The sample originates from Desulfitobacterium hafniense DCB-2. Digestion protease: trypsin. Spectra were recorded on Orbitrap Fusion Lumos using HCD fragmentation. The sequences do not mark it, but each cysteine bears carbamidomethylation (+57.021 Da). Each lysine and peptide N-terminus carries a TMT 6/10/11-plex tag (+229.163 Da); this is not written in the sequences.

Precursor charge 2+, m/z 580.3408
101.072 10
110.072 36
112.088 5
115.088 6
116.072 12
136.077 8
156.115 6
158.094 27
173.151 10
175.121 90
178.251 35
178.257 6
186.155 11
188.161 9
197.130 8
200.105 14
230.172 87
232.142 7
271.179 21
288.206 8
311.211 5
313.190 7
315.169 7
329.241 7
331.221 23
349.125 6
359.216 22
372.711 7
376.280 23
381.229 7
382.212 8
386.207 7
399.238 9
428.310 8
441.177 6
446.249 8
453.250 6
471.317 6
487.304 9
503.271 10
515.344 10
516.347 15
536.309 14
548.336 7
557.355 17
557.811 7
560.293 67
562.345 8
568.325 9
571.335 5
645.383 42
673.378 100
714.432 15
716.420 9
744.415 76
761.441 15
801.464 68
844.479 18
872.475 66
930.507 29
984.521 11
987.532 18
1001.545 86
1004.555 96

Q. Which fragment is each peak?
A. [(175.12, "y1"), (288.21, "y2"), (487.30, "y4"), (714.43, "y7"), (801.46, "y8"), (359.22, "b1"), (446.25, "b2"), (503.27, "b3"), (560.29, "b4"), (673.38, "b5"), (744.42, "b6"), (872.48, "b7"), (158.09, "y1-NH3"), (271.18, "y2-NH3"), (399.24, "y3-NH3"), (331.22, "a1"), (645.38, "a5"), (716.42, "a6"), (844.48, "a7"), (571.34, "precursor-H2O++"), (200.11, "internal AQ"), (313.19, "internal LAQ"), (315.17, "internal SGGL"), (101.07, "imm(Q)"), (112.09, "imm(R-NH3)"), (230.17, "tag ion")]

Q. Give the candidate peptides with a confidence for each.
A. ESGGLAQIR (99%)

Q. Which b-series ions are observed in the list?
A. b1, b2, b3, b4, b5, b6 and b7.

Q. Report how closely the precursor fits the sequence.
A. Referenced to the computed m/z of 580.3353, the error is +9.5 ppm.

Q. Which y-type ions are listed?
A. y1, y2, y4, y7 and y8.

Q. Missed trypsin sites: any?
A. None present.